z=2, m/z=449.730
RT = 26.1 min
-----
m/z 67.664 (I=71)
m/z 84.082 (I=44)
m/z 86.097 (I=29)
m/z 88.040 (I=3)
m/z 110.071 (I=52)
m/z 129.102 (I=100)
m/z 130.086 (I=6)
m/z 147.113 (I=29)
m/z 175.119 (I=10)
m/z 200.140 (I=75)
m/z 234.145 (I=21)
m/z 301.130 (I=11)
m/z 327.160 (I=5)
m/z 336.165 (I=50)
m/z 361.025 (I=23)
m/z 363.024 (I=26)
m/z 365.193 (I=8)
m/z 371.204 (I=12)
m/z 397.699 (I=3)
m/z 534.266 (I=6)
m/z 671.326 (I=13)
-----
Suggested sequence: NLHYHSK (very high)
Elemental formula: C40H59N13O11 | Explained intensity: 77% | Backbone bonds with an ion: 5 of 6 | Source protein: Transcriptional regulator FleQ (fleQ, Q88ET0) | Protein positions: 186-192
Marked peaks: {"84.082": "imm(K-NH3)", "86.097": "imm(L/I)", "110.071": "imm(H)", "129.102": "y1-H2O", "130.086": "y1-NH3", "147.113": "y1", "200.140": "a2", "234.145": "y2", "301.130": "int HY", "327.160": "y5-H2O++", "336.165": "y5++", "365.193": "b3", "371.204": "y3", "534.266": "y4", "671.326": "y5"}

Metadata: The sample comes from Pseudomonas putida KT2440. Sample conditions: strain: PaW85 (KT2440 isogenic); material: whole cells; genotype: rluA deletion; medium: M9 glucose + casamino acids; time: mid-log phase. Digestion enzyme: trypsin. Measured on LTQ Orbitrap XL.